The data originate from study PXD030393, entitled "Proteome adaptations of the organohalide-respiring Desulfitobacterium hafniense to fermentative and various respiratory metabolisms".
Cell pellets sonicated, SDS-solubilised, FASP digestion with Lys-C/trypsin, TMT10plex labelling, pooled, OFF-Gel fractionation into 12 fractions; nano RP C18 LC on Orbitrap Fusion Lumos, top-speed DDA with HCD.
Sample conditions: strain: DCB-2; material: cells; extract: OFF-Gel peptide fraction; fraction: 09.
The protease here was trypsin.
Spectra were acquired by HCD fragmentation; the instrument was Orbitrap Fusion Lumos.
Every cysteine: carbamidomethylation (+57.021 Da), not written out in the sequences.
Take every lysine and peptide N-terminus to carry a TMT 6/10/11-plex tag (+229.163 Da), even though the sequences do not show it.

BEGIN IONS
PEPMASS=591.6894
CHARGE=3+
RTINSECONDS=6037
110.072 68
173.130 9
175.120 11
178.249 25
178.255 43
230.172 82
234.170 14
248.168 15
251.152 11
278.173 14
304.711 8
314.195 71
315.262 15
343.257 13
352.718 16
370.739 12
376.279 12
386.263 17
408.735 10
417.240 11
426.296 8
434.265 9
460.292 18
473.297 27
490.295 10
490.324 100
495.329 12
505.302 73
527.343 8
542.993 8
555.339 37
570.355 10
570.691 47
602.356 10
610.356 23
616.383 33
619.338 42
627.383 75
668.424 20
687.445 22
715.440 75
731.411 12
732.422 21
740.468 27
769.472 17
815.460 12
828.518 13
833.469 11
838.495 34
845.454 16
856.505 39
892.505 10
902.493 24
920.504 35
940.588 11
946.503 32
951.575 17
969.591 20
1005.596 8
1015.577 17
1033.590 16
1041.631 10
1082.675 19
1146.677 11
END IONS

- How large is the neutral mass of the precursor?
  1772.046 Da, where the mass equals 3 times (m/z − 1.00728).

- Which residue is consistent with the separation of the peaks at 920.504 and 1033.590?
  That is a gap of 113.086, so it matches leucine or isoleucine (L/I) (residue mass 113.084).

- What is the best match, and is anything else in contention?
  LM[Oxidation]EITSLLHKN
Chance of being right: 99%
Runners-up: none

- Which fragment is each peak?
  110.072 is imm H, 230.172 is cleaved tag, 251.152 is internal-LH, 314.195 is y3^2, 315.262 is a1, 343.257 is b1, 370.739 is y4^2, 426.296 is b2-64, 473.297 is y2-17, 490.295 is b2, 490.324 is y2, 495.329 is internal-HK, 555.339 is b3-64, 570.355 is precursor-64^3, 610.356 is y3-17, 619.338 is b3, 627.383 is y3, 668.424 is b4-64, 732.422 is b4, 740.468 is y4, 769.472 is b5-64, 815.460 is b5-18, 833.469 is b5, 856.505 is b6-64, 892.505 is a6, 902.493 is b6-18, 920.504 is b6, 940.588 is y6, 969.591 is b7-64, 1005.596 is a7, 1015.577 is b7-18, 1033.590 is b7, 1041.631 is y7, 1082.675 is b8-64, 1146.677 is b8
Apparently also in the isolation window: FGAPLITNDGVTIAR/3 at m/z 592.01, with 175.120 is y1, 434.265 is b2, 460.292 is y4, 505.302 is b3, 602.356 is b4, 616.383 is y6, 715.440 is b5, 731.411 is y7, 845.454 is y8, 946.503 is y9